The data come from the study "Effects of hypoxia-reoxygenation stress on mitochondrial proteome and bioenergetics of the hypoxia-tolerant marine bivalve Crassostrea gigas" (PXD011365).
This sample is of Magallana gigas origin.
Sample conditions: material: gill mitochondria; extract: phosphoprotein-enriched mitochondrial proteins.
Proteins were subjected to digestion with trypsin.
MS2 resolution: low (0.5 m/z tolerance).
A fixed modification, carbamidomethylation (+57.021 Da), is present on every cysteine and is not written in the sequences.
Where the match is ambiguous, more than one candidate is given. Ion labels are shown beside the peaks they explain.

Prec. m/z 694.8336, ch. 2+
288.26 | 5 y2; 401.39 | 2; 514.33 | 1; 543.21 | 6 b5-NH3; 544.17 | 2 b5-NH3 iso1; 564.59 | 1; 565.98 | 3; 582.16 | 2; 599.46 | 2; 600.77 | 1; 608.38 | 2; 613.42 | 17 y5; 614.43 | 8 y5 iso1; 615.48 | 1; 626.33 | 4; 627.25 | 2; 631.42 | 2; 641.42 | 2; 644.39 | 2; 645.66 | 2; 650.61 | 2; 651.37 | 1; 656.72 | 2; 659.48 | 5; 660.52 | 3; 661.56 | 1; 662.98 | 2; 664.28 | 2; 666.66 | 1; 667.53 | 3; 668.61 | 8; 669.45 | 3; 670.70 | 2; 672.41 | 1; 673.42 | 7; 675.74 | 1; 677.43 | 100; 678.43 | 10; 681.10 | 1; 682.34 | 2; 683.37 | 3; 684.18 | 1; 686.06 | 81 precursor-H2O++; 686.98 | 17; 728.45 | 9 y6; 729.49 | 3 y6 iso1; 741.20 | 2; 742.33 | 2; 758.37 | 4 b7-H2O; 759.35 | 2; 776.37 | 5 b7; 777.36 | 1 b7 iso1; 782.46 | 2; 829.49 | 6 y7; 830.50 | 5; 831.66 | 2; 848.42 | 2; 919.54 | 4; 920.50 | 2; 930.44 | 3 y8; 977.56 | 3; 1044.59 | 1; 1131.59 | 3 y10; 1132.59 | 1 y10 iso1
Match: QESNTTDPDILR 0.99
Mass error: -3.8 ppm
Share of listed intensity explained: 39%